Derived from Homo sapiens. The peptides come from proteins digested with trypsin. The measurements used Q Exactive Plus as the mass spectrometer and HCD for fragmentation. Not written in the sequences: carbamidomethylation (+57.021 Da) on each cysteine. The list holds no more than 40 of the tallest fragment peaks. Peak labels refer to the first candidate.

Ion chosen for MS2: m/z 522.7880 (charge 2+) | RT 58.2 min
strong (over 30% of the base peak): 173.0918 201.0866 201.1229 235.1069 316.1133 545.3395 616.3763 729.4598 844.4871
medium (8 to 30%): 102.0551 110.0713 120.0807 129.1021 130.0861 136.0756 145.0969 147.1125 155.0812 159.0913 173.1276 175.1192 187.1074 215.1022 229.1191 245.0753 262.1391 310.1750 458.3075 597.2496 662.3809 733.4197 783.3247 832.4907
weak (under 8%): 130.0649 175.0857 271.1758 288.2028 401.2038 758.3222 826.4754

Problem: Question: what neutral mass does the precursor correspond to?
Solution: It is 1043.561 Da, since (m/z − 1.00728) × 2 gives that value.

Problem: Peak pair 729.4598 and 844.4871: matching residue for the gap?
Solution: The peaks are 115.0273 apart, matching aspartate (D) with residue mass 115.0269.

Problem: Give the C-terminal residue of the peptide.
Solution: The residue is arginine (R).

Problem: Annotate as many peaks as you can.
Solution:
| m/z | ion |
|---|---|
| 102.0551 | immonium E |
| 173.0918 | a2 |
| 175.1192 | y1 |
| 201.0866 | b2 |
| 201.1229 | DL-CO internal |
| 229.1191 | DL internal |
| 245.0753 | ED internal |
| 271.1758 | y2-NH3 |
| 288.2028 | y2 |
| 316.1133 | b3 |
| 458.3075 | y4 |
| 545.3395 | y5 |
| 616.3763 | y6 |
| 729.4598 | y7 |
| 826.4754 | y8-H2O |
| 844.4871 | y8 |

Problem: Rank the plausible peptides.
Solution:
#1 AEDLASGILR	high

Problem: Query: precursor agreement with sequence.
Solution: Against the calculated m/z of 522.7878, the error is +0.3 ppm.

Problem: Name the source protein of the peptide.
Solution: ATPase family AAA domain-containing protein 2B (ATAD2B, Q9ULI0), residues 367 to 376.